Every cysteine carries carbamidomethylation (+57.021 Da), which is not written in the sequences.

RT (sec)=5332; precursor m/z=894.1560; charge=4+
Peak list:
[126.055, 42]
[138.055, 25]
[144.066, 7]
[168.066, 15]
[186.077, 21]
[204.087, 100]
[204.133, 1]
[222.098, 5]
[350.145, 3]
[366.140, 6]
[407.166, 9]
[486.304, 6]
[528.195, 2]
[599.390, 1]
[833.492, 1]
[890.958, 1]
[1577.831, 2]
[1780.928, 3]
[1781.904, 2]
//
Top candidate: MIENGSLSFLPTLR, glycosylated (about 1996 Da of glycan, composition uncertain)
Certainty: probable
Identified fragments: 486.304 y4; 599.390 y5; 833.492 y7; 138.055 HexNAc fragment oxonium; 144.066 HexNAc fragment oxonium; 168.066 HexNAc-2H2O oxonium; 186.077 HexNAc-H2O oxonium; 204.087 HexNAc oxonium; 366.140 HexHexNAc oxonium; 528.195 Hex2HexNAc oxonium; 890.958 Y1^2+; 1577.831 Y0; 1780.928 Y1

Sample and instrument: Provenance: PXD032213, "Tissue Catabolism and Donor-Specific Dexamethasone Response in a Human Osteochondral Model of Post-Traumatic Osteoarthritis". In terms of species, the sample is from Homo sapiens. The sample: material: articular cartilage; clinical group: normal (Collins grade 0-1); treatment: no treatment; time: 21 days culture; medium: low-glucose phenol red-free DMEM. Protease: trypsin. The peptide ions were fragmented by HCD; the mass spectrometer was Q Exactive HF-X.